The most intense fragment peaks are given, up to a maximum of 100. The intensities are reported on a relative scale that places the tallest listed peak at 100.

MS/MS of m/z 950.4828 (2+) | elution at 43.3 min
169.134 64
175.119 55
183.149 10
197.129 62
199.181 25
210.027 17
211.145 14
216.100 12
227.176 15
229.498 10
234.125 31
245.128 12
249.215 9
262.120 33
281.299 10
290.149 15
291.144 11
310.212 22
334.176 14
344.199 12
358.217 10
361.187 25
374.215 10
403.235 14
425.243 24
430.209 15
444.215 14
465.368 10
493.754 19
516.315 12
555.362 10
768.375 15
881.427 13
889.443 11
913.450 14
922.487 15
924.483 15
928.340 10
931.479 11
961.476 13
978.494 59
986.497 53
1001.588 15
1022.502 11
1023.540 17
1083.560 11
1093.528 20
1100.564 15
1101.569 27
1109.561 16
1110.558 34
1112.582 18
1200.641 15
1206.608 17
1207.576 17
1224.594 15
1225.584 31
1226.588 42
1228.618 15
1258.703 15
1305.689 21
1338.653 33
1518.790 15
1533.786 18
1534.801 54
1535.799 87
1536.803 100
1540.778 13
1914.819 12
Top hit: NFVSFVLDPLSEQNYK
ID confidence: fairly confident
Mods: none
Formula: C88H130N20O27
Cleavages seen: 7 of 15
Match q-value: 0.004
Neutral mass: 1898.951 Da
Fragment assignments: 881.427: y7; 978.494: y8 +P; 1093.528: y9 +D; 1206.608: y10 +L; 1305.689: y11 +V; 262.120: b2 +NF; 361.187: b3 +V; 922.487: b8; 961.476: y8-17; 430.209: b4-18; 234.125: a2

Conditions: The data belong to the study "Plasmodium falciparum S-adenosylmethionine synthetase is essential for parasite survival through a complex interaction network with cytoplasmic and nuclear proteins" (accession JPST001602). Sample conditions: organism: Plasmodium falciparum; strain: NF54; extract: streptavidin pull-down of biotinylated proteins; method: nanoLC-MS/MS Orbitrap Exploris 480 DDA positive mode. The protease here was trypsin. For these spectra the fragmentation method was HCD.